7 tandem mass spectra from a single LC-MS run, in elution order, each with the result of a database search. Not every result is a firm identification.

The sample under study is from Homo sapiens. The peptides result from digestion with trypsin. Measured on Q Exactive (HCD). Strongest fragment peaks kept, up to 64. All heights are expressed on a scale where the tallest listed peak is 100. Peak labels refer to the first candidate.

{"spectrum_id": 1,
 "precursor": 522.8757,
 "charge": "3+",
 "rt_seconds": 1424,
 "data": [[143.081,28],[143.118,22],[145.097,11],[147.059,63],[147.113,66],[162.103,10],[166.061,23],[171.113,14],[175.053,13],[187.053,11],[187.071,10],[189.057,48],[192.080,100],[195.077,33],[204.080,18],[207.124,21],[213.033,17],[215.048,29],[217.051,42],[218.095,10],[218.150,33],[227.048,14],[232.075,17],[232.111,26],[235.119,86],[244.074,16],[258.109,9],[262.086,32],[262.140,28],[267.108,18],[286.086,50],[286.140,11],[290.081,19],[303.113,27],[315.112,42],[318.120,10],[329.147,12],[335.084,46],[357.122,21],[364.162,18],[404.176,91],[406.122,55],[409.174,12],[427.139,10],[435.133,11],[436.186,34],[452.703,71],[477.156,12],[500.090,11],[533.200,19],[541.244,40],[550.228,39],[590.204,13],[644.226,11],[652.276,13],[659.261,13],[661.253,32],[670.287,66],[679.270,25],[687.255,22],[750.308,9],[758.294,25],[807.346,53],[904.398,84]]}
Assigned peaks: 147.059 -> a_1, 147.113 -> y_1, 218.150 -> y_2, 258.109 -> internal-AAD, 303.113 -> internal-C[+57.0215]AA, 329.147 -> internal-AAAD, 335.084 -> b_2, 364.162 -> internal-PHE, 404.176 -> y_6++, 406.122 -> b_3, 427.139 -> internal-HEC[+57.0215], 452.703 -> y_7++, 477.156 -> b_4, 541.244 -> y_4, 590.204 -> internal-HEC[+57.0215]Y, 652.276 -> y_5-H2O, 670.287 -> y_5, 687.255 -> internal-PHEC[+57.0215]Y, 758.294 -> internal-PHEC[+57.0215]YA, 807.346 -> y_6, 904.398 -> y_7
Best match: C[+71.0371]C[+57.0215]AAADPHEC[+57.0215]YAK (0.75)
Neutral mass: 1565.605 Da

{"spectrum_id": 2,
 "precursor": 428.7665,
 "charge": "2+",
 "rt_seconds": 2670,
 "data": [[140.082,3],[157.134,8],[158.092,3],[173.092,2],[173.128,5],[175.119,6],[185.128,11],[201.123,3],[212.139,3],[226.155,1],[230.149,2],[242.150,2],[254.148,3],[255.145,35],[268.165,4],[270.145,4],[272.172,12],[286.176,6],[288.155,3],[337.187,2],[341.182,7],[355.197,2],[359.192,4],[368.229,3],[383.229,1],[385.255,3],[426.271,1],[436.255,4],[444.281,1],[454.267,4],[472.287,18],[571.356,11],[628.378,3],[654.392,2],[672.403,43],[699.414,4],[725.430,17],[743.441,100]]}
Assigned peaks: 157.134 -> a_2, 158.092 -> y_1-NH3, 175.119 -> y_1, 185.128 -> b_2, 286.176 -> a_3, 672.403 -> y_6, 743.441 -> y_7
Best match: LAQ[+0.9840]ILAAR (0.30); VTIASLPR (0.25)
The evidence is split between these peptides.
Neutral mass: 855.518 Da

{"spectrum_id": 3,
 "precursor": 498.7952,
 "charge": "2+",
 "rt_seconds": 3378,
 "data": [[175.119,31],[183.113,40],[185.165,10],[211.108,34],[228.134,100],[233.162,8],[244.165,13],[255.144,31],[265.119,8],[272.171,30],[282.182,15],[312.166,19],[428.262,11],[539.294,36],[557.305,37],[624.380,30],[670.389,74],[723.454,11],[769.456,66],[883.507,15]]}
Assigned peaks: 175.119 -> y_1, 211.108 -> b_2-NH3, 228.134 -> b_2, 255.144 -> y_2-NH3, 272.171 -> y_2, 312.166 -> y_3-NH3, 428.262 -> y_4, 539.294 -> y_5-H2O, 557.305 -> y_5, 670.389 -> y_6, 769.456 -> y_7, 883.507 -> y_8
Best match: LNVIT[+27.9949]VGPR (0.90)
Neutral mass: 995.576 Da | Residues the ladder does not order: V6-G7

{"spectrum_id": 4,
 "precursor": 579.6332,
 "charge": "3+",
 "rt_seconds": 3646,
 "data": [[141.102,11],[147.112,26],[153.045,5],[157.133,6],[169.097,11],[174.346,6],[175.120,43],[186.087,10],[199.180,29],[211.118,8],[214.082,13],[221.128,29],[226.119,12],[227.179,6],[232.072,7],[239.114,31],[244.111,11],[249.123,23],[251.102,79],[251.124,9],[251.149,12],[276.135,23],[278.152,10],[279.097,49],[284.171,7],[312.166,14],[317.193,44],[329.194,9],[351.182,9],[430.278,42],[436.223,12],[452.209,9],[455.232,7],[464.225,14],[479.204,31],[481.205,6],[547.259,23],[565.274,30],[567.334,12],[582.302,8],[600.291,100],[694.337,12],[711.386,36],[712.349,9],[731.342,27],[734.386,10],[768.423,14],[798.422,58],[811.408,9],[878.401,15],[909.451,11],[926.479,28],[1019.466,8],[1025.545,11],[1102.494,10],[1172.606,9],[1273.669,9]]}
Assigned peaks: 175.120 -> y_1, 186.087 -> a_2, 214.082 -> b_2, 284.171 -> y_5++, 317.193 -> y_3, 430.278 -> y_4, 455.232 -> y_9-NH3++, 464.225 -> b_4, 547.259 -> b_5-H2O, 565.274 -> b_5, 567.334 -> y_5, 694.337 -> b_6-H2O, 711.386 -> y_7, 712.349 -> b_6, 798.422 -> y_8, 811.408 -> b_7, 909.451 -> y_9-NH3, 926.479 -> y_9, 1025.545 -> y_10, 1172.606 -> y_11, 1273.669 -> y_12
Best match: [+27.9949]-NAIHTFVQSGSHLAAR (0.90)
Neutral mass: 1735.878 Da | Residues the ladder does not order: N1-A2, I3-H4, G10-S11

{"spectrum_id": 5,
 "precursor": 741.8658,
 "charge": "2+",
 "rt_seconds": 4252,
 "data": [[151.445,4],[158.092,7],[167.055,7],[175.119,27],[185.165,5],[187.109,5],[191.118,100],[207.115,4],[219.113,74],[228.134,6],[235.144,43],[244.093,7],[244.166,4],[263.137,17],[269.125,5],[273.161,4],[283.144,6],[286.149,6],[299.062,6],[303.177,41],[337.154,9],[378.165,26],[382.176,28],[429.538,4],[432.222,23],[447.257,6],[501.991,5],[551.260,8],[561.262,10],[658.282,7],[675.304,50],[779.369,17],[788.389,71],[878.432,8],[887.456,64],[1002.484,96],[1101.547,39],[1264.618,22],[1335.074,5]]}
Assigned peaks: 158.092 -> y_1-NH3, 175.119 -> y_1, 191.118 -> a_2, 219.113 -> b_2, 228.134 -> internal-LN, 235.144 -> internal-YV-CO, 244.093 -> internal-NE, 263.137 -> internal-YV, 286.149 -> y_2-NH3, 303.177 -> y_2, 378.165 -> internal-YVN[+0.9840], 382.176 -> b_3, 432.222 -> y_3, 561.262 -> y_4, 658.282 -> y_5-NH3, 675.304 -> y_5, 788.389 -> y_6, 887.456 -> y_7, 1002.484 -> y_8, 1101.547 -> y_9, 1264.618 -> y_10
Best match: AFYVN[+0.9840]VLNEEQR (0.99)
Neutral mass: 1481.717 Da | Residues the ladder does not order: A1-F2

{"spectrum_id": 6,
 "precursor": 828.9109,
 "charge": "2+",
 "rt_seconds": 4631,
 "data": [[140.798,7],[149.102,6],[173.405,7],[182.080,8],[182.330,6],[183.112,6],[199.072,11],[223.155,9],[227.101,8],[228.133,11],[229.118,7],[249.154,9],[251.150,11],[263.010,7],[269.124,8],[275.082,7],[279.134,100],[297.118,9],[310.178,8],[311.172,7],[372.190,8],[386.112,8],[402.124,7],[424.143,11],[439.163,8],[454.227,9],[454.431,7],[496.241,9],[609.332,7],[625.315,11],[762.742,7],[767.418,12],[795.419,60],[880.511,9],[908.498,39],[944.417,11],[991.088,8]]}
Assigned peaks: 182.080 -> y_1, 223.155 -> internal-LH-CO, 251.150 -> internal-LH, 269.124 -> internal-GPN, 275.082 -> internal-NC[+57.0215], 279.134 -> y_2, 311.172 -> internal-PVN, 439.163 -> y_3, 767.418 -> a_7, 795.419 -> b_7, 908.498 -> b_8
Best match: LGPNYLHIPVNC[+57.0215]PY (0.75)
Neutral mass: 1655.807 Da

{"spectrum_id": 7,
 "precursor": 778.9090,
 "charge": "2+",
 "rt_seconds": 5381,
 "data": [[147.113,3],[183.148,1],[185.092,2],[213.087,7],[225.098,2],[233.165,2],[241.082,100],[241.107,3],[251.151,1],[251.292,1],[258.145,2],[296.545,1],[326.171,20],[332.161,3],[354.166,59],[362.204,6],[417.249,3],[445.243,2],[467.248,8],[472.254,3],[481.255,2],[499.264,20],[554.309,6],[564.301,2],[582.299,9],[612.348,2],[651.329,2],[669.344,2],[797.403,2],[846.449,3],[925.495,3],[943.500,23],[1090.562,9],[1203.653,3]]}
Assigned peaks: 147.113 -> y_1, 185.092 -> internal-PS, 213.087 -> a_2, 225.098 -> internal-HS, 241.082 -> b_2, 251.151 -> internal-IH, 258.145 -> y_2-NH3, 326.171 -> a_3, 332.161 -> internal-FPS, 354.166 -> b_3, 362.204 -> y_3, 445.243 -> internal-LFPS, 467.248 -> b_4, 472.254 -> y_8++, 481.255 -> y_4-H2O, 499.264 -> y_4, 612.348 -> y_5, 846.449 -> y_7, 925.495 -> y_8-H2O, 943.500 -> y_8, 1090.562 -> y_9, 1203.653 -> y_10
Best match: [+27.9949]-DPILFPSFIHSQK (0.85)
Neutral mass: 1555.803 Da | Residues the ladder does not order: D1-P2, S7-F8, S11-Q12